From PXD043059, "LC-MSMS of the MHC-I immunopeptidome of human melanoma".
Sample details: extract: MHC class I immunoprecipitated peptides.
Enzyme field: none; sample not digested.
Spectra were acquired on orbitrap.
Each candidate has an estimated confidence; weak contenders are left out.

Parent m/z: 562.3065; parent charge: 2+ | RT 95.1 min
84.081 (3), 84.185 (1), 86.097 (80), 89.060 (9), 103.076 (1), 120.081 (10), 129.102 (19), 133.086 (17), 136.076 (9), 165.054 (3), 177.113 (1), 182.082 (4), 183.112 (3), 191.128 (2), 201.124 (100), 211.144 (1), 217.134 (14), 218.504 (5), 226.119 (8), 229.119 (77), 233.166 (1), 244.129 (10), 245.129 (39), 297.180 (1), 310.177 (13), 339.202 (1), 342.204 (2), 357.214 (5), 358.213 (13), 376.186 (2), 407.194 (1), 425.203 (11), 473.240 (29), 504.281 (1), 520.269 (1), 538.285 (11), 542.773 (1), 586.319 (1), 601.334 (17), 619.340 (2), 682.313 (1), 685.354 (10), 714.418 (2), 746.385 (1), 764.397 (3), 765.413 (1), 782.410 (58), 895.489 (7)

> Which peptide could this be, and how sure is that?
DIIPFIDKY
How sure: firm
Alternatives: none close

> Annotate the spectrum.
immonium K-NH3 84.081, immonium L/I 86.097, immonium F 120.081, immonium Y 136.076, y1 182.082, a2 201.124, int(IP) 211.144, int(PF-CO) 217.134, b2 229.119, int(DK) 244.129, int(PF) 245.129, y2 310.177, b3 342.204, int(IDK) 357.214, int(IPF) 358.213, int(FID) 376.186, y3-H2O 407.194, y3 425.203, int(PFID) 473.240, int(FIDK) 504.281, y4-H2O 520.269, y4 538.285, b5 586.319, int(PFIDK) 601.334, y5 685.354, y6-H2O 764.397, y6 782.410, y7 895.489

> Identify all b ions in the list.
b2, b3 and b5.

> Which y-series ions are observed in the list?
y1, y2, y3, y4, y5, y6 and y7.